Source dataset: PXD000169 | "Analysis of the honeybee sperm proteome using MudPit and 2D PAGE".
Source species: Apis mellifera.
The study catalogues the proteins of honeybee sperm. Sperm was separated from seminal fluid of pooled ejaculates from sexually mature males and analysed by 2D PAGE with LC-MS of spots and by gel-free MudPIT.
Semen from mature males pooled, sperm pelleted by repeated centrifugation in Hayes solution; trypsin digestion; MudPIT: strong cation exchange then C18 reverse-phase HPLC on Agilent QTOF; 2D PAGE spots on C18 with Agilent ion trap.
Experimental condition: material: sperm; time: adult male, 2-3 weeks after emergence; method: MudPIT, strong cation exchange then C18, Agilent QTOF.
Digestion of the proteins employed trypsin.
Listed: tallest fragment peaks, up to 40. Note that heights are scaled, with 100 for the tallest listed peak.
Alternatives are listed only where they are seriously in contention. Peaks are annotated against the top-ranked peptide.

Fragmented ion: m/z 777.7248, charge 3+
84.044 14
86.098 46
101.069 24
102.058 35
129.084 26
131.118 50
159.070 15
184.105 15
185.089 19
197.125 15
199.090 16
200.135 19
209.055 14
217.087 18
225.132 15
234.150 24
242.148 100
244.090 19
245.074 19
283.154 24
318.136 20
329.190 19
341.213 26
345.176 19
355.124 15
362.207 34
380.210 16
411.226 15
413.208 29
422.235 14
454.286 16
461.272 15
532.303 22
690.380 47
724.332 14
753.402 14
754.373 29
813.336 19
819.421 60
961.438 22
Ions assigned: 234.150: y2 +SK, 362.207: y3 +Q, 461.272: y4 +V, 532.303: y5 +A, 690.380: y7 +SA, 819.421: y8 +E, 724.332: y14++, 242.148: b2 +IQ, 341.213: b3 +V, 454.286: b4 +I, 345.176: y3-NH3, 225.132: b2-NH3, 753.402: b7-H2O, 754.373: b7-NH3, 244.090: NE internal, 84.044: immonium E-H2O, 86.098: immonium L/I, 101.069: immonium Q
Top candidate: IQVISETLNEQDAAESAAVQSK (prob. 90%)
Molecular formula: C97H163N27O39
Theoretical neutral mass: 2330.1601 Da
Precursor mass error: -3.2 ppm
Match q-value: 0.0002
Protein's organism: Apis mellifera
Precursor neutral mass: 2330.153 Da
Order taken from the database: I1-Q2, S5-L8, N9-A14, S16-A17, S21-K22